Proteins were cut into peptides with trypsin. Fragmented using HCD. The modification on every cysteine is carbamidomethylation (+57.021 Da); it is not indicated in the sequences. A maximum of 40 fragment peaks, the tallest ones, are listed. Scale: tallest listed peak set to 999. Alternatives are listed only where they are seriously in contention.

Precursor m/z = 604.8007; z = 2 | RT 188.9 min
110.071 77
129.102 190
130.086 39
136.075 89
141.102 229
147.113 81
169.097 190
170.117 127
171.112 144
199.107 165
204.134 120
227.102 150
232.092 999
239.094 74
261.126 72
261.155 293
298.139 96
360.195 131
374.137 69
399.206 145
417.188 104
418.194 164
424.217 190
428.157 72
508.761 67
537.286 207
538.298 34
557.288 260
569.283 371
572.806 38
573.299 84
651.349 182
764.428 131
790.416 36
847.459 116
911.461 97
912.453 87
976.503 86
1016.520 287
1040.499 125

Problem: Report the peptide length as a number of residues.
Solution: 11 residues long.

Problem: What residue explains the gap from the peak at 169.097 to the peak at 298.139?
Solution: They sit 129.042 apart, and that matches glutamate (E) (residue mass 129.043).

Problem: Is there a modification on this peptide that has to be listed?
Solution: Yes, list oxidation on M4.

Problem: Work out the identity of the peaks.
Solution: 147.113 y1 +K | 204.134 y2 +G | 261.155 y3 +G | 424.217 y4 +Y | 651.349 y6 +NL | 764.428 y7 +I | 911.461 y8 +M(ox) | 1040.499 y9 +E | 569.283 y10++ +P | 169.097 b2 +AP | 298.139 b3 +E | 129.102 y1-H2O | 130.086 y1-NH3 | 976.503 y9-CH4SO | 537.286 y10-CH4SO++ | 141.102 a2 | 374.137 int(PEM(ox)) | 136.075 imm. Y

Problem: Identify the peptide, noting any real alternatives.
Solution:
1. APEM(ox)INLYGGK [very high, 99%]